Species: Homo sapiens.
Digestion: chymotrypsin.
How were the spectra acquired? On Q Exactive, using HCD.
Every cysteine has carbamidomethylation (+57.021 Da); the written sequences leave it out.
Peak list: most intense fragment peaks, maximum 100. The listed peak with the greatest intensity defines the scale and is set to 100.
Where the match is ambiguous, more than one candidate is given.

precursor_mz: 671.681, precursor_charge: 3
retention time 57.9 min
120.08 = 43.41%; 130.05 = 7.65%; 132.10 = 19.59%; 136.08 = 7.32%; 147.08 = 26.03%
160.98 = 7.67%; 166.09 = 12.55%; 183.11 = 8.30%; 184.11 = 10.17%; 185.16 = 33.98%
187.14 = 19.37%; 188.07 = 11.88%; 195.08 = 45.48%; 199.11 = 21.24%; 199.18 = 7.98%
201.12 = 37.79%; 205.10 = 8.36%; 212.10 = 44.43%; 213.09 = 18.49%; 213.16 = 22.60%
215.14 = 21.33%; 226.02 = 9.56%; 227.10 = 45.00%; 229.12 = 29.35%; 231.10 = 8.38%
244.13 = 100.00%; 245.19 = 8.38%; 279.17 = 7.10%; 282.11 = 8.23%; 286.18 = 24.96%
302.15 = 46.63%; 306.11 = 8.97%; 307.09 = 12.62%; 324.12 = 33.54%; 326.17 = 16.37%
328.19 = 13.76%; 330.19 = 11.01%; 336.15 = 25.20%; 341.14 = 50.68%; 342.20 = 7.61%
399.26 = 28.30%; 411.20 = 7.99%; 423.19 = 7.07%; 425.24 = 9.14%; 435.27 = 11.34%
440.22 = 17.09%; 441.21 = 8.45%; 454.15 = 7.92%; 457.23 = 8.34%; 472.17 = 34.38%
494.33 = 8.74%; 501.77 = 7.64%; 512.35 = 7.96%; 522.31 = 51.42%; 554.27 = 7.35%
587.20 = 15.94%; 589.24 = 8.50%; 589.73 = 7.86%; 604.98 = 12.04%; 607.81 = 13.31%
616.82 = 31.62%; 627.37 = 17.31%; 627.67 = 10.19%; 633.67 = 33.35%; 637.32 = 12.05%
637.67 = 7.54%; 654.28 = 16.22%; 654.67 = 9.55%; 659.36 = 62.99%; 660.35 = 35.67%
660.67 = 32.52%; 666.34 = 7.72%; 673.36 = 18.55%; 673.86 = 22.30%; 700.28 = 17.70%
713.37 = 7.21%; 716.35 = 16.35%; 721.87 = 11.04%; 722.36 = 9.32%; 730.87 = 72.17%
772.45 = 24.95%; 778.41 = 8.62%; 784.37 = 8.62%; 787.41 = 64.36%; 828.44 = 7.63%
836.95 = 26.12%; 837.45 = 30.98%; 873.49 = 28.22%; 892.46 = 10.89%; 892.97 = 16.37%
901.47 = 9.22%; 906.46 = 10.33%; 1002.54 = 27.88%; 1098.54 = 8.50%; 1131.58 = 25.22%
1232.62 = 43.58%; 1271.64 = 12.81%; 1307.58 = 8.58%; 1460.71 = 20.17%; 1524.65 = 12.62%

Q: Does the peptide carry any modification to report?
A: No reportable modification.

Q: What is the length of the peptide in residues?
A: It contains 17 residues.

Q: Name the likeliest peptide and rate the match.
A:
* NPEVLDITEETLHSRFL, probability 99%

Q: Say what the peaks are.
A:
ion	m/z
y1	132.10
y2	279.17
y3	435.27
y4	522.31
y5	659.36
y5++	330.19
y6	772.45
y7	873.49
y8	1002.54
y8++	501.77
y9	1131.58
y10	1232.62
y10++	616.82
y11++	673.36
y12++	730.87
y13++	787.41
y14++	836.95
y15++	901.47
y16+++	633.67
b2	212.10
b3	341.14
b4	440.22
y10-H2O++	607.81
y12-H2O++	721.87
y12-NH3++	722.36
y13-H2O++	778.41
y14-NH3++	828.44
y15-H2O++	892.46
b2-NH3	195.08
b3-NH3	324.12
b4-NH3	423.19
a2	184.11
VL-CO internal	185.16
IT-CO internal	187.14
PE-CO internal	199.11
EV-CO internal	201.12
TE-H2O internal	213.09
VL internal	213.16
IT internal	215.14
PE internal	227.10
EV internal	229.12
TE internal	231.10
PEV internal	326.17
VLD internal	328.19
EVL internal	342.20
EVLD internal	457.23
imm F	120.08
y11++ M+1	673.86
y14++ M+1	837.45
y15-H2O++ M+1	892.97